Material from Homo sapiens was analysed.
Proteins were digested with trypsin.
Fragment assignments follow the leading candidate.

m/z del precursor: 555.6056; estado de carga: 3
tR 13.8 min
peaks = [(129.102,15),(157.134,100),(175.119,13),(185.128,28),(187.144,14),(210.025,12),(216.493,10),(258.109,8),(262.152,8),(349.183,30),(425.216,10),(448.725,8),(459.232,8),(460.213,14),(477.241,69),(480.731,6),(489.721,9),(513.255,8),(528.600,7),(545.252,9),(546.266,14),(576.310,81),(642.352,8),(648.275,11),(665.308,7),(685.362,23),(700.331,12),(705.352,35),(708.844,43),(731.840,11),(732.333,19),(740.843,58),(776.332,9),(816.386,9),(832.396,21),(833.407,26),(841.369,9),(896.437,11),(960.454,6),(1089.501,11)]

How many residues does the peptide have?
Peptide length = 14 residues.

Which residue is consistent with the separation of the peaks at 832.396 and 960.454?
A difference of 128.058 is observed; it matches glutamine (Q), residue mass 128.059.

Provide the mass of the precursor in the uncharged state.
Take the m/z, subtract 1.00728, multiply what remains by 3, and you get 1663.795 Da.

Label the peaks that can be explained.
175.12 is y1 +R, 262.15 is y2 +S, 349.18 is y3 +S, 477.24 is y4 +Q, 576.31 is y5 +V, 705.35 is y6 +E, 833.41 is y7 +Q, 740.84 is y12^2, 185.13 is b2 +AL, 685.36 is b6, 832.40 is b7 +M(ox), 960.45 is b8 +Q, 480.73 is b8^2, 1089.50 is b9 +E, 545.25 is b9^2, 459.23 is y4-H2O, 460.21 is y4-NH3, 816.39 is y7-NH3, 708.84 is y12-CH4SO^2, 731.84 is y12-H2O^2, 732.33 is y12-NH3^2, 157.13 is a2, 258.11 is int. QE

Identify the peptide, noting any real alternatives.
ALSRQEM(ox)QEVQSSR
Match confidence: near certain

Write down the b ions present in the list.
b2, b6, b7, b8 and b9.

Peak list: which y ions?
y1, y2, y3, y4, y5, y6, y7 and y12.

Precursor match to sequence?
Error in ppm: +0.1 (calculated m/z 555.6055).

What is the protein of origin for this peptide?
Heterogeneous nuclear ribonucleoproteins A2/B1 (HNRNPA2B1, P22626), residues 187 to 200.